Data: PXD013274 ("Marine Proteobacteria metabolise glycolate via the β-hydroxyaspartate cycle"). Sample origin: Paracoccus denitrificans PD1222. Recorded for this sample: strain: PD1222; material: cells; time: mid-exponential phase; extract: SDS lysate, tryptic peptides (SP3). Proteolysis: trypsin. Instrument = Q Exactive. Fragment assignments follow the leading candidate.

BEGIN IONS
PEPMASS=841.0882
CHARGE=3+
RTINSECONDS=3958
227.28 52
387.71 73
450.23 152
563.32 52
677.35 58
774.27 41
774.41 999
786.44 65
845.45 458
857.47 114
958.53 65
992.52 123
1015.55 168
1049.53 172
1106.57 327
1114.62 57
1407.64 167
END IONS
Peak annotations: 774.41 y7, 845.45 y8, 1106.57 y11, 1049.53 y10, 1015.55 b11, 1407.64 y14, 450.23 y4, 992.52 y9, 857.47 b9, 387.71 y7++, 786.44 b8, 958.53 b10, 677.35 y6, 1114.62 b12, 563.32 y5
Rank 1: KELSSAGLATGVGDEGGFAPNLSSTR
Confidence in the match: very high
Molecular formula: C106H173N31O40; Calculated mass: 2520.2456 Da; Mass error: -1.1 ppm; Matched intensity: 97%; Backbone bonds with an ion: 13 of 25; Protein: Enolase (eno, A1B9D2); Protein positions: 191-216; Observed mass: 2520.243 Da